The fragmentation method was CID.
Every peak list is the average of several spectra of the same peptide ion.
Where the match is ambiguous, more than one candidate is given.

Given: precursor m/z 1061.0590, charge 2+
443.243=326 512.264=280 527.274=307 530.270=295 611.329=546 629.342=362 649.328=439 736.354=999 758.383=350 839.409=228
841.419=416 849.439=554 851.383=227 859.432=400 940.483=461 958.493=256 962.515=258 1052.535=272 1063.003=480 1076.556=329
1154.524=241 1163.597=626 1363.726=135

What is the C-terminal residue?
Lysine, written K.

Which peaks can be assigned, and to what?
649.328: y5
736.354: y6 +S
849.439: y7 +L
962.515: y8 +L
1076.556: y9 +N
1163.597: y10 +S
1363.726: y12 +TV
443.243: b4
530.270: b5 +S
629.342: b6 +V
758.383: b7 +E
859.432: b8 +T
958.493: b9 +V
512.264: b5-H2O
611.329: b6-H2O
841.419: b8-H2O
940.483: b9-H2O
1052.535: p-NH3^2

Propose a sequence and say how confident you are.
LTVESVETVSNLLSC(cam)TIQK [0.99]

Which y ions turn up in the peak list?
y5, y6, y7, y8, y9, y10 and y12.

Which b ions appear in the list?
b4, b5, b6, b7, b8 and b9.